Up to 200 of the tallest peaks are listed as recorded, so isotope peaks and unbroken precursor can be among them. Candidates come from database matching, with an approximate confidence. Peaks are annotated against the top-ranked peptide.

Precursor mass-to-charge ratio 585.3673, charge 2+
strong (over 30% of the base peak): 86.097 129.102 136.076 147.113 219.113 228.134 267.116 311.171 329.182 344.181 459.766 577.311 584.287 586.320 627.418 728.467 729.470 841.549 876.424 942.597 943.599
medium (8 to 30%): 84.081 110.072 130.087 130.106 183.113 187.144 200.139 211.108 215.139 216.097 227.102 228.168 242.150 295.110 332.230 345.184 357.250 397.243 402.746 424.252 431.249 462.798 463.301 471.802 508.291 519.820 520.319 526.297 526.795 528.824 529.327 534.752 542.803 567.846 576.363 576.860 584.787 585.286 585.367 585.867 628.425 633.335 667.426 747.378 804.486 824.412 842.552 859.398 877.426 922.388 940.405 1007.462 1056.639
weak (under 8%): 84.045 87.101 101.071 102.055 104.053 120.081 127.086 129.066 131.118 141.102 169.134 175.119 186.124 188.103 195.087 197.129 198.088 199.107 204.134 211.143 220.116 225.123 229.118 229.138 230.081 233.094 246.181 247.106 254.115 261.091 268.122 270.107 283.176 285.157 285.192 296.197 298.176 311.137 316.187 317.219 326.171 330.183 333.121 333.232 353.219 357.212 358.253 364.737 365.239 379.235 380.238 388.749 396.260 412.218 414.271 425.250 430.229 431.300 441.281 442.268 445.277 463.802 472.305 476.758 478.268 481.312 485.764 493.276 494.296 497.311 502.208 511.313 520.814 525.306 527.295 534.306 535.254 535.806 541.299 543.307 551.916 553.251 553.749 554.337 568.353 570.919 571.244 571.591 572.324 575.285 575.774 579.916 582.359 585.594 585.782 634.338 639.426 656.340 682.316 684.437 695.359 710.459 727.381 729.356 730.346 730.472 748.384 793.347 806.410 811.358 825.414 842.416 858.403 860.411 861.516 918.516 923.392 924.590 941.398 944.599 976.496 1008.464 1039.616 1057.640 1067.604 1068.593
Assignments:
* 147.113 = y1 +K
* 332.230 = y3 +GK
* 431.300 = y4 +V
* 627.418 = y6 +PV
* 728.467 = y7 +T
* 364.737 = y7^2+
* 841.549 = y8 +I
* 942.597 = y9 +T
* 471.802 = y9^2+
* 1056.639 = y10 +N
* 528.824 = y10^2+
* 228.134 = b2 +LN
* 329.182 = b3 +T
* 442.268 = b4 +I
* 129.102 = y1-18
* 130.087 = y1-17
* 414.271 = y4-17
* 710.459 = y7-18
* 924.590 = y9-18
* 462.798 = y9-18^2+
* 1039.616 = y10-17
* 519.820 = y10-18^2+
* 211.108 = b2-17
* 311.171 = b3-18
* 424.252 = b4-18
* 525.306 = b5-18
* 200.139 = a2
* 576.363 = precursor-18^2+
* 585.367 = precursor^2+
* 169.134 = int(PV-28)
* 186.124 = int(GK)
* 187.144 = int(TI-28)
* 188.103 = int(NT-28)
* 197.129 = int(PV)
* 198.088 = int(NT-18)
* 199.107 = int(TP)
* 215.139 = int(TI)
* 216.097 = int(NT)
* 285.192 = int(VGK)
* 296.197 = int(PVV)
* 298.176 = int(TPV)
* 316.187 = int(TIT)
* 353.219 = int(PVVG)
* 397.243 = int(TPVV)
* 430.229 = int(NTIT)
* 481.312 = int(PVVGK)
* 84.081 = imm K-17
* 86.097 = imm L/I
* 87.101 = imm L/I iso1
* 130.106 = y1-18 iso1
* 229.138 = b2 iso1
* 330.183 = b3 iso1
* 333.232 = y3 iso1
* 463.301 = y9-18^2+ iso1
* 463.802 = y9-18^2+ iso2
* 472.305 = y9^2+ iso1
* 520.319 = y10-18^2+ iso1
* 529.327 = y10^2+ iso1
* 576.860 = precursor-18^2+ iso1
* 585.867 = precursor^2+ iso1
* 628.425 = y6 iso1
* 729.470 = y7 iso1
* 730.472 = y7 iso2
* 842.552 = y8 iso1
* 943.599 = y9 iso1
* 944.599 = y9 iso2
* 1057.640 = y10 iso1
Best match: LNTITPVVGKK (99%)
Chemical formula: C53H96N14O15 | Precursor error: +1.8 ppm | From protein: Chromodomain-helicase-DNA-binding protein 8 (CHD8, Q9HCK8)

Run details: Sample species: Homo sapiens. Experimental condition: strain: U2OS; extract: His10-SUMO-2 conjugate purification (denaturing). Proteins were proteolysed with trypsin. Method used for fragmentation: HCD.